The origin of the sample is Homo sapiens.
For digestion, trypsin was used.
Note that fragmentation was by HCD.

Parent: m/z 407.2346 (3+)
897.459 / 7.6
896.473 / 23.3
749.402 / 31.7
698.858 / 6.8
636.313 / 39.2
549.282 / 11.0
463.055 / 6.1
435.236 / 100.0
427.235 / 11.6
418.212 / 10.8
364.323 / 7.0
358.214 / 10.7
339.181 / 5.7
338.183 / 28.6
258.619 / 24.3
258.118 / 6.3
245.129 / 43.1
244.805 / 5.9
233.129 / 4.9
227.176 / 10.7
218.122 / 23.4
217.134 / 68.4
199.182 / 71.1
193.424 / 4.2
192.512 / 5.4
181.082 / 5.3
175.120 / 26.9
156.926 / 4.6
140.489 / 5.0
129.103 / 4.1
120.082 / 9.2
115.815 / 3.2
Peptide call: LLPFLSNPYR (high)
Modifications: none
Calculated monoisotopic mass: 1218.6761 Da
Precursor error: +4.8 ppm
Matched intensity: 81%
Cleavages seen: 8 of 9
Precursor neutral mass: 1218.682 Da
Ion assignments: 435.236 (y3), 199.182 (a2), 217.134 (internal PF-CO), 245.129 (internal PF), 636.313 (y5), 749.402 (y6), 338.183 (y2), 175.120 (y1), 218.122 (y3²⁺), 896.473 (y7), 549.282 (y4), 418.212 (y3-NH3), 227.176 (b2), 358.214 (internal LPF), 120.082 (immonium F)